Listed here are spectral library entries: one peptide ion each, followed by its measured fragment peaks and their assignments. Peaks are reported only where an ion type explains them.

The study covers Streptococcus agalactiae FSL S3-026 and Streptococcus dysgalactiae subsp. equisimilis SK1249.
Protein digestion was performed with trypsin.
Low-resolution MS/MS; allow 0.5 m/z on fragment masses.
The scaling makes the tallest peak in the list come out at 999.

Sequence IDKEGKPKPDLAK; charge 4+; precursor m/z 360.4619
129.0 41 y(1)-H2O
229.0 52 b(2)
318.6 652 y(9)+++
331.1 28 y(3)
339.2 25 b(3)-H2O
384.9 205 y(7)++ or b(7)++
404.4 403 y(11)+++
431.7 81 b(12)+++
436.9 121 y(12)-H2O+++ or y(12)-NH3+++
442.7 999 y(12)+++
486.2 123 b(4)
487.2 25 b(4) isotope
Match probability: 0.99

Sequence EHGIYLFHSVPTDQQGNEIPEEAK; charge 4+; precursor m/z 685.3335
287.1 129 y(5)++
493.8 107 y(9)++ or b(13)-H2O+++
573.3 916 y(5)
574.3 267 y(5) isotope
585.3 352 b(15)+++
592.5 286 b(10)++
642.2 213 b(17)+++
722.9 999 b(19)+++
749.0 124 b(13)++
841.4 172 b(22)+++
986.5 113 y(9)
1027.2 228 b(18)++
1083.7 176 b(19)++
Match probability: 0.99

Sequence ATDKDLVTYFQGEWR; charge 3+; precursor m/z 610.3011
361.2 186 y(2)
411.9 234 y(6)++
493.2 238 y(7)++
495.4 365 b(9)-H2O++
504.5 277 b(9)++
543.7 274 y(8)++
547.3 803 y(4)
548.3 239 y(4) isotope
577.7 569 b(10)++
593.2 494 y(9)++
642.0 999 b(11)++
675.3 374 y(5)
676.4 208 y(5) isotope
735.1 404 b(13)++
743.5 221 b(7)
822.5 314 y(6)
1007.5 174 b(9)
Match probability: 0.99